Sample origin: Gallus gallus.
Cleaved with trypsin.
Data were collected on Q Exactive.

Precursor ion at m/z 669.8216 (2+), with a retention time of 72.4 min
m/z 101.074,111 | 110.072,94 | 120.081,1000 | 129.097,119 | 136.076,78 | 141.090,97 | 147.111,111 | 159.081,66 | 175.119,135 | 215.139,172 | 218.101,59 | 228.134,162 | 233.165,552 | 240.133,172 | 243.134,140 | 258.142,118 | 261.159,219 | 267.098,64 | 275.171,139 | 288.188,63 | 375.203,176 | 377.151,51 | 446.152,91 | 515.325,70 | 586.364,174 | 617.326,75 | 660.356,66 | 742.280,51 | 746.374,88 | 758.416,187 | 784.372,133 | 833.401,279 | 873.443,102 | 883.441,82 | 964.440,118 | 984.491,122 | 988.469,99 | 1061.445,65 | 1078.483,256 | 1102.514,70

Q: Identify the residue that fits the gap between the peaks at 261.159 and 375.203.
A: The gap comes to 114.044. The residue that fits is asparagine (N), residue mass 114.043.

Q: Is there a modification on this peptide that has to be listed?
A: No modification to report.

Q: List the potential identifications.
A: FLNMSENDIQK
Confidence in the match: 99%

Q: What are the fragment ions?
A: 120.081 = Imm-F; 147.111 = y(1); 228.134 = int(LN); 233.165 = a(2); 258.142 = y(2)-NH3; 261.159 = b(2); 275.171 = y(2); 375.203 = b(3); 446.152 = int(SEND); 617.326 = y(5); 746.374 = y(6); 833.401 = y(7); 964.440 = y(8); 1061.445 = y(9)-NH3; 1078.483 = y(9)
Another precursor seems to contribute: GTVQPASNFNDDGDAQVLR (3+, m/z 668.65): 175.119 = y(1); 586.364 = y(5); 758.416 = y(7); 873.443 = y(8); 988.469 = y(9); 1102.514 = y(10)